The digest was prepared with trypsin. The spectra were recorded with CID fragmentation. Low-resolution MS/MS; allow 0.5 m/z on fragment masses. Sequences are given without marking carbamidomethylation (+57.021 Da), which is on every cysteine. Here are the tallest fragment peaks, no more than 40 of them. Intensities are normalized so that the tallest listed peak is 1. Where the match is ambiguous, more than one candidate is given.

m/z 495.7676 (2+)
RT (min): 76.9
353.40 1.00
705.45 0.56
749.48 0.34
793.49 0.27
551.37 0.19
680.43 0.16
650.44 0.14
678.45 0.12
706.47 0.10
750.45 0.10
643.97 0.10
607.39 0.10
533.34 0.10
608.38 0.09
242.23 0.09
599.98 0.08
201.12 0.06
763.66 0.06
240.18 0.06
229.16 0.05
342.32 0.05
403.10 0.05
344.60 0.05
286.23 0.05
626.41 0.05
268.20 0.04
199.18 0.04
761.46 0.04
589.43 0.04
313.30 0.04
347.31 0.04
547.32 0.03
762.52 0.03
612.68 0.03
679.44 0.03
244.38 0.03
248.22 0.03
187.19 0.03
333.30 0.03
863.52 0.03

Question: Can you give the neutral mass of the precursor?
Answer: The calculation (m/z − 1.00728) × 2 returns 989.521 Da.

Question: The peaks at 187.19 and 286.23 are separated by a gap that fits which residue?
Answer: Gap: 99.04 | Match: valine (V) | Residue mass: 99.07

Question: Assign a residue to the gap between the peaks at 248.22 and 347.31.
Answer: Gap of 99.09 observed, consistent with residue mass 99.07 for valine (V).

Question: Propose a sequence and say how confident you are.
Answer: EGVPNFVTK (0.95)

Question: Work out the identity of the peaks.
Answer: 353.40 -> y6(2+); 705.45 -> y6; 706.47 -> y6 13C; 286.23 -> b3; 626.41 -> b6-H2O; 268.20 -> b3-H2O; 347.31 -> y3; 248.22 -> y2; 187.19 -> b2

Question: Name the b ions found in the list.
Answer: b2 and b3.

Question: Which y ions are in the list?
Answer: y2, y3 and y6.

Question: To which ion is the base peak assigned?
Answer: Identity of m/z 353.40: y6(2+) - the last 6 residues (PNFVTK), charge 2+.

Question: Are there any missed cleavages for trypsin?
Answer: The peptide contains none.